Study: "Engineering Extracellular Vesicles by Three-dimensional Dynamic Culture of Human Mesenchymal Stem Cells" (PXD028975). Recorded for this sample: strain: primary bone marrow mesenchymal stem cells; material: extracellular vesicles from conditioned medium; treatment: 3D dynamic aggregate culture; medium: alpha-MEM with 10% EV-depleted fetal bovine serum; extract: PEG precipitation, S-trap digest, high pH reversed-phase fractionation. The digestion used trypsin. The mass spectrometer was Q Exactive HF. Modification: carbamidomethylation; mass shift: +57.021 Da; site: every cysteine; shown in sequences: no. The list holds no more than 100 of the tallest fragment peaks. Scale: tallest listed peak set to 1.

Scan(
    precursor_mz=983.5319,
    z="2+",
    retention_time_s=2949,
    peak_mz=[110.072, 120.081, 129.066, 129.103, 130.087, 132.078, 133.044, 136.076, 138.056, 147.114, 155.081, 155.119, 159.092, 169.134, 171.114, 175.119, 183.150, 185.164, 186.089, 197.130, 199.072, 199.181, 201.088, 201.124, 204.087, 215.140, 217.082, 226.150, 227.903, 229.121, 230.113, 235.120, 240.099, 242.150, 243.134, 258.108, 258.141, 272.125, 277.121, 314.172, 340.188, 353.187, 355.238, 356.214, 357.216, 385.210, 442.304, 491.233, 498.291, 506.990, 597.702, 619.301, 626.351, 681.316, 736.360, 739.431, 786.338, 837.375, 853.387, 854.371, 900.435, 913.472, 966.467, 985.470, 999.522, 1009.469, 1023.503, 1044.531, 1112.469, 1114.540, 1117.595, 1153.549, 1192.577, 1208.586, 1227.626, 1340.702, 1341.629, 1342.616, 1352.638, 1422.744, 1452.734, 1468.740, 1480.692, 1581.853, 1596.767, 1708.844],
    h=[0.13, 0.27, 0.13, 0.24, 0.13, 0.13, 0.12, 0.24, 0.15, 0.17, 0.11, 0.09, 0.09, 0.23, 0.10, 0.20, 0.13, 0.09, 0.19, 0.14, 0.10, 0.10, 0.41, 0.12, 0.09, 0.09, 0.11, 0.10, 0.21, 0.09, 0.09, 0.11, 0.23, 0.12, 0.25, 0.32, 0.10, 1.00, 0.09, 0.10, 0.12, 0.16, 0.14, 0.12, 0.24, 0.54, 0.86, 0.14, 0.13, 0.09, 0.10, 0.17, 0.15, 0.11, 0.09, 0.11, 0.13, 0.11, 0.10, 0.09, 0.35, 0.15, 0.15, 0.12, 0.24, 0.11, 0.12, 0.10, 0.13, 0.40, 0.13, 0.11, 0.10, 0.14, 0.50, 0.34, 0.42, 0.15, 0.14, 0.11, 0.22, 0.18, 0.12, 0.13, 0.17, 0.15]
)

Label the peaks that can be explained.
129.103	y1-H2O
130.087	y1-NH3
147.114	y1
201.088	b2
272.125	b3
314.172	internal EAL
355.238	internal LIQ
357.216	a4
385.210	b4
442.304	y4
498.291	b5
626.351	b6
739.431	b7
900.435	y8
999.522	y9
1114.540	y10
1227.626	y11
1340.702	y12
1468.740	y13
1581.853	y14

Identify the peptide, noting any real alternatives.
{"AEALIQLLDVNDNDPVVK": 0.99}

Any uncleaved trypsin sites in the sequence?
Zero.

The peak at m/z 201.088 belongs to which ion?
What appears at m/z 201.088 is b2, namely the first 2 residues (AE), charge 1+.

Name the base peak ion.
The peak at m/z 272.125 is assigned to b3, which represents the first 3 residues (AEA), charge 1+.